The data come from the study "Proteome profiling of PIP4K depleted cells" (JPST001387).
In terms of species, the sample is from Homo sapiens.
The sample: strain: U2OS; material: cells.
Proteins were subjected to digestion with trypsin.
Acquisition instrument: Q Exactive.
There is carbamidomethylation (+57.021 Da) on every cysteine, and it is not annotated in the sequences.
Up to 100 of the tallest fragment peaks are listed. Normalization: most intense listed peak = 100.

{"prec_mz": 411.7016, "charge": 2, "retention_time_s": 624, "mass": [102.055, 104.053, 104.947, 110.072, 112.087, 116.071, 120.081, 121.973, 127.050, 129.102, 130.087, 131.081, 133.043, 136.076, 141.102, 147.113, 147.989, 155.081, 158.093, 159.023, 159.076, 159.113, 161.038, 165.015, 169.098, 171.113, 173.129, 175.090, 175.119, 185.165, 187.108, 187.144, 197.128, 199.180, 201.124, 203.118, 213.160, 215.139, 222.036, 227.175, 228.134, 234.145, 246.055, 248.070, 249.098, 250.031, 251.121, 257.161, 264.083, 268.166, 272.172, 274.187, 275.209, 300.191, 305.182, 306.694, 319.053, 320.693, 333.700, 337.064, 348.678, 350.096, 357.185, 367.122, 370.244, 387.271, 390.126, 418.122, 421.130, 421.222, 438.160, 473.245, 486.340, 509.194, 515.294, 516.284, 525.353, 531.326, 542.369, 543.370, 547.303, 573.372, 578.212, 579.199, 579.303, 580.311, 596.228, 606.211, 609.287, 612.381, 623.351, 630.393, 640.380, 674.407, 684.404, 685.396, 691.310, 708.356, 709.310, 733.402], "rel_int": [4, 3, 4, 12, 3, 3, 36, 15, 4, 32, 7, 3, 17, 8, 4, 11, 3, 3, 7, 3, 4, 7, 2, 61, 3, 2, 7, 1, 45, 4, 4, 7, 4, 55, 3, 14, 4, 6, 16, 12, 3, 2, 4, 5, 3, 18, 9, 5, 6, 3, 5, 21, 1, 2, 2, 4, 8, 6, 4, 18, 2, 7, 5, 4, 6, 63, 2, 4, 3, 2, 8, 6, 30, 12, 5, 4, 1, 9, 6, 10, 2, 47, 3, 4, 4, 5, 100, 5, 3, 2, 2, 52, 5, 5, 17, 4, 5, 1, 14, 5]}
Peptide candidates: {"LLM(ox)GGCR": "more likely than not, 80%"}
What each peak is: 104.053: Imm-M, 112.087: Imm-R-17, 133.043: Imm-C(cam), 158.093: y1-17, 175.119: y1, 199.180: a2, 227.175: b2, 579.199: y5-17, 596.228: y5, 709.310: y6